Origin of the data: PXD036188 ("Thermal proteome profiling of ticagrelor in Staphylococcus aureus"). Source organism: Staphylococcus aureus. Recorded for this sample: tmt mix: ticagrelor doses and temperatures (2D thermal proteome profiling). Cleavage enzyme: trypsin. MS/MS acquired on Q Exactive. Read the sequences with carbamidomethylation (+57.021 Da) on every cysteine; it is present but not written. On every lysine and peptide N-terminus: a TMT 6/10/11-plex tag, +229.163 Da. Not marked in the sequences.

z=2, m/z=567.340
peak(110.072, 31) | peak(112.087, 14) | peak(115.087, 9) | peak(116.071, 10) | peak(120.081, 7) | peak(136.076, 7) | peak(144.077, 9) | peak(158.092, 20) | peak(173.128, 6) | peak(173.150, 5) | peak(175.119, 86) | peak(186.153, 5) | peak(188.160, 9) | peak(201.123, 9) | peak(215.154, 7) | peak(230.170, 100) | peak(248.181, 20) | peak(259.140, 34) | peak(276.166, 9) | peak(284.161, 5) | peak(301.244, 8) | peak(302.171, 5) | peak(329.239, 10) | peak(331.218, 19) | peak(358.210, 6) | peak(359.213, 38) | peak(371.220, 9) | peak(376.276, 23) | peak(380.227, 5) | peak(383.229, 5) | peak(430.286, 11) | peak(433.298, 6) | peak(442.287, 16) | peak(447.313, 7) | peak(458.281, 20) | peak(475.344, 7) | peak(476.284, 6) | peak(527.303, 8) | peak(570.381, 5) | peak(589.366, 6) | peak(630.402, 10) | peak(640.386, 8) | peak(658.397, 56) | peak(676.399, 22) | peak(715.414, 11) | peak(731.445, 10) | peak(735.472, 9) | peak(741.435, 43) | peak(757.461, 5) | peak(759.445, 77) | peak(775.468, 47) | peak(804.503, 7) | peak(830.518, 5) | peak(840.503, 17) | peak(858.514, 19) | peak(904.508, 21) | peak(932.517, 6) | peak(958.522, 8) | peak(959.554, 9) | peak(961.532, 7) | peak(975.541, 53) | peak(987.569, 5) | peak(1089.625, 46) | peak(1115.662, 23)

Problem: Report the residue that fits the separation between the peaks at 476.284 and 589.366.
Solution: They sit 113.082 apart, and that matches leucine or isoleucine (L/I) (residue mass 113.084).

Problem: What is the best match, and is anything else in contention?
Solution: {"EVSLTVTR": "very strong, 99%"}

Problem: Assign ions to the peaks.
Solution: 230.170 [whole tag], 175.119 [y1], 759.445 [b5], 658.397 [b4], 775.468 [y7], 741.435 [b5-H2O], 359.213 [b1], 259.140 [y2-NH3], 676.399 [y6], 458.281 [b2], 158.092 [y1-NH3], 331.218 [a1], 858.514 [b6], 840.503 [b6-H2O], 112.087 [immonium R-NH3], 430.286 [a2], 630.402 [a4], 731.445 [a5], 276.166 [y2], 201.123 [internal-SL], 959.554 [b7], 640.386 [b4-H2O], 527.303 [b3-H2O], 358.210 [y3-NH3], 476.284 [y4], 173.128 [internal-SL-CO], 589.366 [y5], 757.461 [y7-H2O], 284.161 [internal-SLT-H2O], 830.518 [a6], 302.171 [internal-SLT]